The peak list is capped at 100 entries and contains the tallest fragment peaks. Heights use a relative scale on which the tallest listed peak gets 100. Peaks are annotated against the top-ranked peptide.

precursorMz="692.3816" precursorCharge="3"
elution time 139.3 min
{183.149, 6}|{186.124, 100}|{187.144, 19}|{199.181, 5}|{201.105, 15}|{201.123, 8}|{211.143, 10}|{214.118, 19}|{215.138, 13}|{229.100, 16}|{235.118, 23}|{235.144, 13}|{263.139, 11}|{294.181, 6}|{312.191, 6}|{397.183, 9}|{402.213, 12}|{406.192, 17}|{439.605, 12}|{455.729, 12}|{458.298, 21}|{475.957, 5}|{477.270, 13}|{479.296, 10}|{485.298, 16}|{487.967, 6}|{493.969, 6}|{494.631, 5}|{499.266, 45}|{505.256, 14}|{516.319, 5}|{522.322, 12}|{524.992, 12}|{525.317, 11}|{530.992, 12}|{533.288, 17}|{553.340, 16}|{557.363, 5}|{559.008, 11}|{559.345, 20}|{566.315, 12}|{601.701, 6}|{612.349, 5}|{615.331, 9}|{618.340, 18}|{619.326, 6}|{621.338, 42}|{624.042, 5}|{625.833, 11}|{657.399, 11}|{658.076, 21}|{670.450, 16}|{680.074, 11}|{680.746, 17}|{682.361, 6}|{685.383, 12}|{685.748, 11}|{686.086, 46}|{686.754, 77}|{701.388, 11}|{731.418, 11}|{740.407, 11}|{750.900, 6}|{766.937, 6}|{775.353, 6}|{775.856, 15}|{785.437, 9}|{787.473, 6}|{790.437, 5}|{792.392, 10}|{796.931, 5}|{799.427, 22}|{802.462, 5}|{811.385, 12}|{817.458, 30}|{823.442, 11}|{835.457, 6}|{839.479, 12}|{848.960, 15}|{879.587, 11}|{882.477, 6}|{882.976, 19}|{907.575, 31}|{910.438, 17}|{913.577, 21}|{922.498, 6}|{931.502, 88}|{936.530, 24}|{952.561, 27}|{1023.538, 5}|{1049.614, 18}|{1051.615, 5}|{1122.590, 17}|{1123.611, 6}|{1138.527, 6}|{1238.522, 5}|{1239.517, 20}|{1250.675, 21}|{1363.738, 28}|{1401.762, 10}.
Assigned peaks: 402.213 y3 +HVF, 499.266 y4 +P, 612.349 y5 +L, 740.407 y6 +Q, 839.479 y7 +V, 952.561 y8 +L, 766.937 y14^2+, 817.458 y15^2+ +T, 882.976 y16^2+ +M, 931.502 y17^2+ +P, 621.338 y17^3+, 214.118 b2 +NV, 922.498 y17-H2O^2+, 186.124 a2
Putative IDs: {"NVPMTGSISHVLVQLPHVF": 0.99}
Modified residues: none | Chemical formula: C95H151N25O25S | Monoisotopic mass: 2074.1034 Da | Precursor error: +9.4 ppm | Protein's organism: Homo sapiens | Neutral mass: 2074.123 Da | Residues whose order the peaks leave open: N1-V2, G6-V11, H17-F19

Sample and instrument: Sample: Homo sapiens. Sample conditions: run type: fraction series; material: cell lysate tryptic digest; method: 2D SCX-RP UHPLC-MS/MS, long gradients; fraction: SCX 500 mM salt step. The peptide ions were fragmented by HCD.